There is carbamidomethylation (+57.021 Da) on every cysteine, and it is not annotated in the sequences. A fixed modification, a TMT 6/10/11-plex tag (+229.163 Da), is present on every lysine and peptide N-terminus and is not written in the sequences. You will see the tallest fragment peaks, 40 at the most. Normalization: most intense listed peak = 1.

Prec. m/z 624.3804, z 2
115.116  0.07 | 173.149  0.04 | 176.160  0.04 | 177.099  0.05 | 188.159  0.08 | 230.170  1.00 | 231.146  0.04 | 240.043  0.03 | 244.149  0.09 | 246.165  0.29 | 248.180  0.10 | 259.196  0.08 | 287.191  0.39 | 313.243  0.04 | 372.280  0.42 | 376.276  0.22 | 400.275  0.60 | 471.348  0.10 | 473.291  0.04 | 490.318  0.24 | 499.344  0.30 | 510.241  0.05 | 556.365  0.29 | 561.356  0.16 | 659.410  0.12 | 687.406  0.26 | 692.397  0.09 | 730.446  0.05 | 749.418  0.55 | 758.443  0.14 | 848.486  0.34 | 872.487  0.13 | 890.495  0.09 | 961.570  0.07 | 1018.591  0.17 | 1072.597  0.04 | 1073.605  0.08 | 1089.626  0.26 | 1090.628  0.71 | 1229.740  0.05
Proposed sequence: GIVGMANK
Conf.: confident, 99%
Modifications: only the fixed ones | Molecular formula: C49[13C]8H100N12[15N]2O14S | Precursor mass error: -0.9 ppm | Intensity explained: 71% | Cleavages seen: 7 of 7 | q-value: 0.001 | Taxon: Mus musculus | Termini: one end was not made by the enzyme | Residues whose order the peaks leave open: none
Ions assigned:
115.116  0.07 <none> | 173.149  0.04 <none> | 176.160  0.04 <none> | 177.099  0.05 <none> | 188.159  0.08 <none> | 230.170  1.00 <tag ion> | 231.146  0.04 <none> | 240.043  0.03 <none> | 244.149  0.09 <none> | 246.165  0.29 <none> | 248.180  0.10 <none> | 259.196  0.08 <a1> | 287.191  0.39 <b1> | 313.243  0.04 <none> | 372.280  0.42 <a2> | 376.276  0.22 <y1> | 400.275  0.60 <b2> | 471.348  0.10 <a3> | 473.291  0.04 <y2-NH3> | 490.318  0.24 <y2> | 499.344  0.30 <b3> | 510.241  0.05 <none> | 556.365  0.29 <b4> | 561.356  0.16 <y3> | 659.410  0.12 <a5> | 687.406  0.26 <b5> | 692.397  0.09 <y4> | 730.446  0.05 <a6> | 749.418  0.55 <y5> | 758.443  0.14 <b6> | 848.486  0.34 <y6> | 872.487  0.13 <b7> | 890.495  0.09 <none> | 961.570  0.07 <y7> | 1018.591  0.17 <none> | 1072.597  0.04 <none> | 1073.605  0.08 <none> | 1089.626  0.26 <none> | 1090.628  0.71 <none> | 1229.740  0.05 <none>

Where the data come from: In terms of species, the sample is from Mus musculus. Organ cryosections UV-crosslinked (254 nm) or not, lysed, poly(A) RNPs captured on LNA2.T beads and RNase-eluted; SP3 digestion, TMT10plex labelling, high-pH fractionation; nano-LC C18 on Orbitrap Fusion Lumos, positive DDA. Experimental condition: strain: C57BL/6J; genotype: wild type. The proteins had been digested by trypsin. Recorded on Orbitrap Fusion Lumos.